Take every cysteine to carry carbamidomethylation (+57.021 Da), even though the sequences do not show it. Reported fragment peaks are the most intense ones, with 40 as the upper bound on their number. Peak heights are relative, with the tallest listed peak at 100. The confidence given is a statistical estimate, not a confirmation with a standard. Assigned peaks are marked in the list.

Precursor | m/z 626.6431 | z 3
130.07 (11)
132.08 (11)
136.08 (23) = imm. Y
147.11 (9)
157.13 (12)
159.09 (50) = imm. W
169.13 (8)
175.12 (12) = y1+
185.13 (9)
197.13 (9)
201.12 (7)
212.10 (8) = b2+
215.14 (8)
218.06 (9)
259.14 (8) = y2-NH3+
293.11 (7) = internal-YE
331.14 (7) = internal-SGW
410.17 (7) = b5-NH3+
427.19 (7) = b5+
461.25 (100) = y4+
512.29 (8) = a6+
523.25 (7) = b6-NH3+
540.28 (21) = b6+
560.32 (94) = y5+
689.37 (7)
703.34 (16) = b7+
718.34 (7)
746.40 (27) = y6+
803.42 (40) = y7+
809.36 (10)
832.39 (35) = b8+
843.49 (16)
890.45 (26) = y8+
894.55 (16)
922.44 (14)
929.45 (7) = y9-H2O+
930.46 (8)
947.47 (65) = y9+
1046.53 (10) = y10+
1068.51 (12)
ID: NPTGGLYEVGSGWVGQTR, probability 99%
Mods: none | Chemical formula: C82H124N24O27 | Precursor error: +0.4 ppm | Intensity explained: 76% | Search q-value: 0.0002 | Order not shown by the fragments: N1-P2, T3-G5, G15-T17

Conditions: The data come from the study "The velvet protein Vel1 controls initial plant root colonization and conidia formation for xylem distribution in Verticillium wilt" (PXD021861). The sample was taken from Verticillium dahliae JR2. Recorded for this sample: strain: JR2; material: mycelium; medium: potato dextrose medium; time: 72 h growth; extract: GFP-Trap affinity pull-down. Protease for the digest: trypsin. Measured on Q Exactive HF. Charge deconvolution was applied to those fragments whose charge was readable.